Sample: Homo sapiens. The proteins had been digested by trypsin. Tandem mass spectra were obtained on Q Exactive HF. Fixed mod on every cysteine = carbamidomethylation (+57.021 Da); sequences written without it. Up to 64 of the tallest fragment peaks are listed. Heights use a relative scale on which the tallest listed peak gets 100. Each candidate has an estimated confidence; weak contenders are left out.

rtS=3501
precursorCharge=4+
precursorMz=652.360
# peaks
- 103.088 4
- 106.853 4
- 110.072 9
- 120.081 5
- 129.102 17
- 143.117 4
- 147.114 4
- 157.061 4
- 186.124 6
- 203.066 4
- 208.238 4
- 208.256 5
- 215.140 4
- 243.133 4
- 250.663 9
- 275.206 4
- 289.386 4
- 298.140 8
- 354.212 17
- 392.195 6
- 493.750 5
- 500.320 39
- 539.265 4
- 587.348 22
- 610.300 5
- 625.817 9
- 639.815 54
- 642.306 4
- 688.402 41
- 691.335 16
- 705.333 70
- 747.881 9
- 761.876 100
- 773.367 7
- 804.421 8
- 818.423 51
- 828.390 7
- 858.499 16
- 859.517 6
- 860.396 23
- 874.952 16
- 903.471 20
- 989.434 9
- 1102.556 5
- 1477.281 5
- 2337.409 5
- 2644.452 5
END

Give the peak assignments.
761.876 (b13(2+)) | 705.333 (b12(2+)) | 639.815 (b11(2+)) | 818.423 (b14(2+)) | 688.402 (y7) | 500.320 (y5) | 587.348 (y6) | 903.471 (b16(2+)) | 129.102 (y1-H2O) | 354.212 (internal PAGK) | 858.499 (y9) | 874.952 (b15(2+)) | 250.663 (y5(2+)) | 110.072 (Imm-H) | 828.390 (b7) | 186.124 (internal GK) | 275.206 (y2) | 215.140 (internal IT) | 147.114 (y1)

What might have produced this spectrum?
{"LARDEGWLAEHMLILGITSPAGKK": "99%"}

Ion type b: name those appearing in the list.
b7, b11, b12, b13, b14, b15 and b16.